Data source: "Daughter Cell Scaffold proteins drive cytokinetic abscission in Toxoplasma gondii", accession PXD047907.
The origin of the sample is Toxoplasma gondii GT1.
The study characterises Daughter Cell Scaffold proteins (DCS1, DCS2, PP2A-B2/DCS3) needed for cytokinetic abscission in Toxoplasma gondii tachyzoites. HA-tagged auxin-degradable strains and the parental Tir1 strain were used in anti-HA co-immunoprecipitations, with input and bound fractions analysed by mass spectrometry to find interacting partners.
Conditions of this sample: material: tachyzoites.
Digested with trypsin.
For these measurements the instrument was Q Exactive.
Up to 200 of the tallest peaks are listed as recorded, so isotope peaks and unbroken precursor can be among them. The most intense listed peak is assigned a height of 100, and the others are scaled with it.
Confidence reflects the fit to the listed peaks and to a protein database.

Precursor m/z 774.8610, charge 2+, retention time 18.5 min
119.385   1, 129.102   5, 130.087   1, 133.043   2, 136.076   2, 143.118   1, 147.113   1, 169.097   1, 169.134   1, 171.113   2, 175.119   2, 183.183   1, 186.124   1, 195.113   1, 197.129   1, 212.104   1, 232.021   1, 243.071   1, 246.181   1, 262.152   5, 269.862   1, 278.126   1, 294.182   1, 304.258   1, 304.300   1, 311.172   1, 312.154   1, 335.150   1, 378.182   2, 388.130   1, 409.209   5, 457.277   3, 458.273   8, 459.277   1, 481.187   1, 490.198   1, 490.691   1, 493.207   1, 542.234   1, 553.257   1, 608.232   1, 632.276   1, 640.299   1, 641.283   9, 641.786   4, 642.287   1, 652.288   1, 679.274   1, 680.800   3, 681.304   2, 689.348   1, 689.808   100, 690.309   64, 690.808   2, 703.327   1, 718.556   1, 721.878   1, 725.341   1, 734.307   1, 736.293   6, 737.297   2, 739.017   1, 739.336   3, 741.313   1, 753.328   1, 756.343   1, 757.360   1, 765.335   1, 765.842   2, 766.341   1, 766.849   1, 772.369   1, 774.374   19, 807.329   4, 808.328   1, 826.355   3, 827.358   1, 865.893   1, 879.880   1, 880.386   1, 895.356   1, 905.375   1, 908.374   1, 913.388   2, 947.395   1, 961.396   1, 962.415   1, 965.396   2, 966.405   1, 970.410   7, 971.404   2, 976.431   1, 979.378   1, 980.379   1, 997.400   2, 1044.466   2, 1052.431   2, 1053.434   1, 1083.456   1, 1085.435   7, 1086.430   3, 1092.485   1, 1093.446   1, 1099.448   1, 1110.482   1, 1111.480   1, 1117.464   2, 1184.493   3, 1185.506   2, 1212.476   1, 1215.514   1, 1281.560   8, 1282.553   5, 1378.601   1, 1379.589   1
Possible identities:
1. VAPPVDGSSSSSSESR 99%
Modifications: none | Precursor error: +0.7 ppm | Matched intensity: 65%
What each peak is: 175.119 y_1, 262.152 y_2, 652.288 y_6, 826.355 y_8, 913.388 y_9, 970.410 y_10, 1085.435 y_11, 1281.560 y_13, 641.283 y_13^2+, 1378.601 y_14, 689.808 y_14^2+, 171.113 b_2, 632.276 y_13-H2O^2+, 680.800 y_14-H2O^2+, 143.118 a_2, 169.097 int(AP), 169.134 int(PV-CO), 195.113 int(PP), 197.129 int(PV), 294.182 int(PPV), 312.154 int(PVD), 409.209 int(PPVD), 641.786 y_13^2+ isotope, 642.287 y_13^2+ 2nd isotope, 681.304 y_14-H2O^2+ isotope, 690.309 y_14^2+ isotope, 690.808 y_14^2+ 2nd isotope, 827.358 y_8 isotope, 1086.430 y_11 isotope, 1282.553 y_13 isotope
Likely interfering peptide: QQHEDNSTGLC[Carbamidomethyl]SGTAGADDC[Carbamidomethyl]AK/3 at m/z 774.65, with 147.113 y_1, 378.182 y_3, 493.207 y_4, 608.232 y_5, 679.274 y_6, 736.293 y_7, 807.329 y_8, 908.374 y_9, 965.396 y_10, 997.400 b_9, 1052.431 y_11, 1110.482 b_10